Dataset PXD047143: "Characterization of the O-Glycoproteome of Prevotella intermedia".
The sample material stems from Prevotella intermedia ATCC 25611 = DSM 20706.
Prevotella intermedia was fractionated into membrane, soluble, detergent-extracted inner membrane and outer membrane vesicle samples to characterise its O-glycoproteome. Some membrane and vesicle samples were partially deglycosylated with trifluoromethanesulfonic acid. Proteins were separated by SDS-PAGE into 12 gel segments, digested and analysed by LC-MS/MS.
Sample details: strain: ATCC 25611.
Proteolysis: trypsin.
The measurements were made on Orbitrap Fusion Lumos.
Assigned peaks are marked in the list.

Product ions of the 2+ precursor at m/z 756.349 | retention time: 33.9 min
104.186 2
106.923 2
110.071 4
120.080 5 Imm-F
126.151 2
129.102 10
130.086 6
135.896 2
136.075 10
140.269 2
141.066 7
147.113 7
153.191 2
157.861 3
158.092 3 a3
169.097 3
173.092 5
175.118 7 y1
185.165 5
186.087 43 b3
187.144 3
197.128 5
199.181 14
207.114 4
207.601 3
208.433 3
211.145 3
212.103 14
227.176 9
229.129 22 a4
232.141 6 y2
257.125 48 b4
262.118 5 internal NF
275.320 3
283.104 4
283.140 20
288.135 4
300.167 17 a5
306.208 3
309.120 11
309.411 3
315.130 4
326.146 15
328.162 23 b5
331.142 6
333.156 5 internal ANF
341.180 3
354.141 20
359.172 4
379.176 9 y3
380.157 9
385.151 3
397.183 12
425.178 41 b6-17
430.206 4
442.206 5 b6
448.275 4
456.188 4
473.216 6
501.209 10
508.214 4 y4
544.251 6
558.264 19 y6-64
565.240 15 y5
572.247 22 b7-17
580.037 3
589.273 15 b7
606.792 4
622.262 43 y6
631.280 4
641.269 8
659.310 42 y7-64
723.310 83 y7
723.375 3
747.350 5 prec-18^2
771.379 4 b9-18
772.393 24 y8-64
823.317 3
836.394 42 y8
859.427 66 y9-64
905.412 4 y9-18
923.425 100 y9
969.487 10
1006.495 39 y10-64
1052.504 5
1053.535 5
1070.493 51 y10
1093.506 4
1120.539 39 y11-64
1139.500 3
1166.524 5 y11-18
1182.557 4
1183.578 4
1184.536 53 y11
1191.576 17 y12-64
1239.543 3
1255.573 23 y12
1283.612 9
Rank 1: GGAAANFSITGGEM[+15.9949]GR, high, 99%
Mods: oxidation on M14
Matched intensity: 73%
Cleavages seen: 13 of 15
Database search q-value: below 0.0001
Measured neutral mass: 1510.683 Da